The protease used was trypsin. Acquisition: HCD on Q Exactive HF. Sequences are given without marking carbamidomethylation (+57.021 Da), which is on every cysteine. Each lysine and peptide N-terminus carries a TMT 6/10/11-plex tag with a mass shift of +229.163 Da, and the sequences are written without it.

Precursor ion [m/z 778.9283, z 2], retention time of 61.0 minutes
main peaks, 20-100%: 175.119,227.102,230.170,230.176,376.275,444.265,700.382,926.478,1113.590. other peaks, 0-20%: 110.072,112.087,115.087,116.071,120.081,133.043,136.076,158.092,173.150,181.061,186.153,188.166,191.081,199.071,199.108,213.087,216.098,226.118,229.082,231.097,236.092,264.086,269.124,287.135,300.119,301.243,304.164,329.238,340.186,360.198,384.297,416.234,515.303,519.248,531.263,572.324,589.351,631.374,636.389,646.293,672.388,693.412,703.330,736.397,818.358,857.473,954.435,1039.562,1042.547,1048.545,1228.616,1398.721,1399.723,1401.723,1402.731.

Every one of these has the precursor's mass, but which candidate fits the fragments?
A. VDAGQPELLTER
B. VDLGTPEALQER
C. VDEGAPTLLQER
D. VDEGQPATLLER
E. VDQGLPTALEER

A, i.e. VDAGQPELLTER.

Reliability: 99%
Assigned peaks: 175.119 y1, 304.164 y2, 631.374 y5, 857.473 y7, 1042.547 y9, 1113.590 y10, 1228.616 y11, 329.238 b1, 444.265 b2, 515.303 b3, 572.324 b4, 700.382 b5, 926.478 b7, 1039.562 b8, 158.092 y1-NH3, 287.135 y2-NH3, 301.243 a1, 672.388 a5, 340.186 int. PEL, 112.087 imm R-NH3, 230.170 intact tag